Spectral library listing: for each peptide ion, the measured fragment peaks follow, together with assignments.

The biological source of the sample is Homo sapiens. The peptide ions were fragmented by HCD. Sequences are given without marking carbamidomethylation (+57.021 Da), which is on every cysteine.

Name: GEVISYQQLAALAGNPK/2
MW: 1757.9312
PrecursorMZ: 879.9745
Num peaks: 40
175.119 8
187.071 45 b2
201.123 9 int. IS
244.165 27 y2
249.122 9
263.102 14
286.139 84 b3
327.165 9
362.170 9
415.228 33 y4
486.264 44 b5
562.645 54
599.354 25 y6
631.306 9 b6-H2O
670.386 37 y7
741.425 70 y8
762.385 10
854.513 53 y9
856.479 9
866.403 9
876.452 10
925.457 29
958.534 10
965.544 15 y10-NH3
982.570 57 y10
1005.976 12
1016.518 14
1073.546 12
1093.603 12 y11-NH3
1103.562 9
1110.626 42 y11
1111.623 43 y11 isotope
1167.667 79
1273.683 51 b12
1343.675 10 y13-NH3
1350.700 27
1360.708 100 y13
1414.356 10
1515.808 11 b15
1535.773 11
Chance of being right: 0.99

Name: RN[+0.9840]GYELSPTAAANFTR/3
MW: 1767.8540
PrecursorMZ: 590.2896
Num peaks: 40
141.066 14
147.113 10
171.113 16 int. PT-CO
175.119 17 y1
181.097 16 int. PT-H2O
199.108 10 int. PT
201.123 8 int. LS
252.134 8
272.135 32 b2
357.250 11
411.194 9 b7 2+
423.236 8 y3
474.749 31 y9 2+
492.213 11
501.233 9 b9-H2O 2+
502.243 9
537.282 23 y4
545.730 11
563.849 12
571.284 8
608.315 50 y5
621.261 72 b5
679.352 68 y6
706.352 13 a6
734.346 60 b6
750.389 68 y7
752.408 9
791.375 8
793.383 24 a7
803.367 37 b7-H2O
804.359 14 b7-NH3
821.379 100 b7
827.407 14
848.425 9
851.436 51 y8
861.418 26
930.479 20 y9-H2O
948.490 65 y9
1003.484 9
1041.503 12
Chance of being right: 0.99

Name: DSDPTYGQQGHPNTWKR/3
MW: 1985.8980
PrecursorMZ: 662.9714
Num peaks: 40
110.070 12 Imm-H
129.101 10
171.111 23 int. PT-CO
175.070 37 a2
175.117 20 y1
181.096 16 int. PT-H2O
185.055 63 b2-H2O
187.395 7
199.107 30 int. PT
203.065 49 b2
213.086 10 int. DP
300.081 57 b3-H2O
314.133 11 int. DPT
318.093 24 b3
362.170 9 int. PTY
401.221 20 y6 2+
417.904 7
557.271 29
617.807 7 y10-NH3 2+
626.326 10 y10 2+
646.318 11 y11-NH3 2+
654.830 60 y11 2+
655.842 16
671.294 11
736.362 75 y12 2+
778.387 10 y13-NH3 2+
786.882 47 y13 2+
787.385 59 y13 2+ isotope
791.898 14
801.433 97 y6
814.968 9
826.917 12
835.409 100 y14 2+
841.407 7
869.408 13
892.939 15 y15 2+
995.535 20
1123.591 7 y9
1281.615 7
1725.594 7
Chance of being right: 0.99

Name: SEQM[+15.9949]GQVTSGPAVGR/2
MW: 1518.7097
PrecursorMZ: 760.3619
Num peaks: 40
175.119 8 y1
198.135 8
201.123 6 int. VT
232.140 27 y2
276.167 10
299.061 8
300.120 9
397.968 15
447.191 6
452.211 6
499.298 25 y5
556.321 41 y6
615.346 21
643.357 48 y7
678.967 5
689.986 6
711.337 6
729.384 23
733.327 6
744.402 100 y8
751.353 24 precursor-H2O 2+
752.330 8
755.675 8
769.369 6
794.698 7
843.472 35 y9
858.422 6
876.906 10
931.918 8
932.439 6
940.432 27
971.525 8 y10
972.476 9
1006.463 6
1028.538 16 y11
1073.518 24
1089.981 9
1090.498 8
1098.478 8
1336.611 8
Chance of being right: 0.99